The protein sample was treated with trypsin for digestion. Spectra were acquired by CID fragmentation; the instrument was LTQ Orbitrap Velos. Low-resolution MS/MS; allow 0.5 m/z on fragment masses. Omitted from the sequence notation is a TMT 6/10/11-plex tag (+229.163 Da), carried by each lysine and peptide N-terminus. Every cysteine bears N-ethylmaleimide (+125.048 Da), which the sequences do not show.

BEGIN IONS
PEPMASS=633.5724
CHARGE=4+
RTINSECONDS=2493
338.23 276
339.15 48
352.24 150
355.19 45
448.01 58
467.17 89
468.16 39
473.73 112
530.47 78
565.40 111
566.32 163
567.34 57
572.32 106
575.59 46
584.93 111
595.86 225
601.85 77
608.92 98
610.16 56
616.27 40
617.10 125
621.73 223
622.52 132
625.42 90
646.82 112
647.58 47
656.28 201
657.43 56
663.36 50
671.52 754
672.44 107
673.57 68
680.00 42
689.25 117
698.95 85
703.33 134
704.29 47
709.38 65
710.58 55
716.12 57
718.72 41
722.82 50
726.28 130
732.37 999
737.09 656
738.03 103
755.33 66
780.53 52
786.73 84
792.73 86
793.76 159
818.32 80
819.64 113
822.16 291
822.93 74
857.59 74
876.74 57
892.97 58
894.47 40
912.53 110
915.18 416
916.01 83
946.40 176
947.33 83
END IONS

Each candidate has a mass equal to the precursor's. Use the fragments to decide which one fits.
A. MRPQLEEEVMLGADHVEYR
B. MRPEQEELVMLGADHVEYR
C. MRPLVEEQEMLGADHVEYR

MRPEQEELVMLGADHVEYR, choice B. How many b and y ions match? 23 for A, 25 for B and 22 for C.

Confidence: near certain, 99%
Fragment annotation:
y2	338.23
y5 2+	352.24
y3	467.17
y8 2+	473.73
y9 2+	530.47
b7 2+	565.40
y4	566.32
y4 isotope	567.34
y10 2+	595.86
b8 2+	621.73
b15 3+	656.28
b9 2+	671.52
b16 3+	689.25
y5	703.33
y5 isotope	704.29
b17 3+	732.37
b10 2+	737.09
b18 3+	786.73
b11 2+	793.76
y6	818.32
b12 2+ or y14-H2O 2+	822.16
b13 2+	857.59
b14 2+	915.18
y8	946.40
y8 isotope	947.33